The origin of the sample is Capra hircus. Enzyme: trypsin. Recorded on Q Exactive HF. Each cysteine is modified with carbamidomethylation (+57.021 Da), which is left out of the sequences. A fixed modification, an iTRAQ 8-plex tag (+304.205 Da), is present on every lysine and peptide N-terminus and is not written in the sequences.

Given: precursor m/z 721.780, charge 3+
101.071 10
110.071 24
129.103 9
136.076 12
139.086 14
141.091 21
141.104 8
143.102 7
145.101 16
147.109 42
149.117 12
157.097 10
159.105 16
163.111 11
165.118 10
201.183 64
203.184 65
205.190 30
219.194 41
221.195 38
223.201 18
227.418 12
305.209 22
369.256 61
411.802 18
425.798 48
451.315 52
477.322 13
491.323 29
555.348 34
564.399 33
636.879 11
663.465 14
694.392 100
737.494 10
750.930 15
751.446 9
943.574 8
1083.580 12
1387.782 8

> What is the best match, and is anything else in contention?
#1 KLMQYDIVIK, 99%

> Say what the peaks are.
- immonium Q, 101.07
- immonium Y, 136.08
- tag ion, 305.21
- b1^2+, 369.26
- b2^2+, 425.80
- y1, 451.32
- b3^2+, 491.32
- b4^2+, 555.35
- y2, 564.40
- b5^2+, 636.88
- y3, 663.47
- b6^2+, 694.39
- b7^2+, 750.93
- b6, 1387.78

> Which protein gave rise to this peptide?
Inter-alpha-trypsin inhibitor heavy chain H1 (A0A8C2SJM5), residues 170 to 179; number of other genes with the same peptide: 1.

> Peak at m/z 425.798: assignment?
The signal at m/z 425.798 corresponds to b2^2+, namely the first 2 residues (KL), charge 2+.